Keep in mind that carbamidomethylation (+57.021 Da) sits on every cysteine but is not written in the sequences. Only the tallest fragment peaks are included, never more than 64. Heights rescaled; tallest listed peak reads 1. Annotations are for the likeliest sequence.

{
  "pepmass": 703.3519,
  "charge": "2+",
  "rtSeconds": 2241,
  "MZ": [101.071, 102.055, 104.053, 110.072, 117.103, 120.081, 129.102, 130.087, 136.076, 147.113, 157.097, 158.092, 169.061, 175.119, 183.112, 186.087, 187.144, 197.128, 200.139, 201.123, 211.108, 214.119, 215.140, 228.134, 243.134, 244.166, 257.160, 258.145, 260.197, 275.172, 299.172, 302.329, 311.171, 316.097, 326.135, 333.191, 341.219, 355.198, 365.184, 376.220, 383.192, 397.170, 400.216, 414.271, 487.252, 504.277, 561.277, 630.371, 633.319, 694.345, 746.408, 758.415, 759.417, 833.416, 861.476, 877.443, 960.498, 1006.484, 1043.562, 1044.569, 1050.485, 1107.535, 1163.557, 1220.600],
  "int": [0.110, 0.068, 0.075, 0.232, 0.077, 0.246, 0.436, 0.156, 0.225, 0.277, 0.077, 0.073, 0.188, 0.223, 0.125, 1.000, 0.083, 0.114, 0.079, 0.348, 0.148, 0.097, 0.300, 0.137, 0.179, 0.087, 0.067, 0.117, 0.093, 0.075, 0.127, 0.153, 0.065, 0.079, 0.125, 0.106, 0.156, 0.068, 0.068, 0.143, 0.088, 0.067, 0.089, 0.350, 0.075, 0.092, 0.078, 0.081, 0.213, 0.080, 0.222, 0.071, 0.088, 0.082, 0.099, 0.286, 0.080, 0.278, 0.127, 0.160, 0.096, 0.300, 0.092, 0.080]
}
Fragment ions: 147.113: y1, 275.172: y2, 376.220: y3, 504.277: y4, 633.319: y5, 746.408: y6, 877.443: y7, 1006.484: y8, 1107.535: y9, 186.087: b2, 299.172: b3, 400.216: b4, 129.102: y1-18, 130.087: y1-17, 257.160: y2-18, 258.145: y2-17, 487.252: y4-17, 169.061: b2-17, 383.192: b4-17, 158.092: a2, 694.345: precursor-18(2+), 187.144: int LT-28, 197.128: int LT-18, 200.139: int NL-28, 215.140: int LT, 228.134: int NL, 243.134: int LE, 101.071: imm(Q), 102.055: imm(E), 104.053: imm(M)
Rank 1: ANLTEMLEQTQK
Confidence in the match: 99%
PTMs: none
Monoisotopic mass: 1404.6919 Da
Explained intensity: 56%
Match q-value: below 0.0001

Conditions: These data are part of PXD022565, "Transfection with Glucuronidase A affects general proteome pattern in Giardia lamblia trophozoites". The sample under study is from Giardia duodenalis assemblage B. Experimental condition: strain: WBC6; material: trophozoites; genotype: wild type (untransfected); medium: modified TYI-S-33. The protein sample was treated with trypsin for digestion. Instrument used: Q Exactive HF. Fragmentation used: HCD.